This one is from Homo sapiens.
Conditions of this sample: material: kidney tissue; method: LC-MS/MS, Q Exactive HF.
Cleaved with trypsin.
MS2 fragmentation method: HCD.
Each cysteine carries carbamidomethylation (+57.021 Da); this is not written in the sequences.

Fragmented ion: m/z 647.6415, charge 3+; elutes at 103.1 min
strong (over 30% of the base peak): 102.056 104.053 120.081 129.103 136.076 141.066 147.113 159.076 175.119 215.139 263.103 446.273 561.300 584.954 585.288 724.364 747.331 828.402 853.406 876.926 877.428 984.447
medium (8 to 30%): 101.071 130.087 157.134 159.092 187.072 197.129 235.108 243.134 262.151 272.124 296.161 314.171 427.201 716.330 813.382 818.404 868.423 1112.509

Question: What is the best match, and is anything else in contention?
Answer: ELAMAEALQMEYDALSR
ID confidence: 99%

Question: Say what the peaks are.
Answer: y1 = 175.12, y2 = 262.15, y4 = 446.27, y5 = 561.30, y6 = 724.36, y7 = 853.41, y8 = 984.45, y9 = 1112.51, b2 = 243.13, b3 = 314.17, b7 = 716.33, b3-H2O = 296.16, a1 = 102.06, a2 = 215.14, internal DA-CO = 159.08, internal DA = 187.07, internal AEA = 272.12, immonium Q = 101.07, immonium M = 104.05, immonium Y = 136.08

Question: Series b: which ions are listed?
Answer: b2, b3 and b7.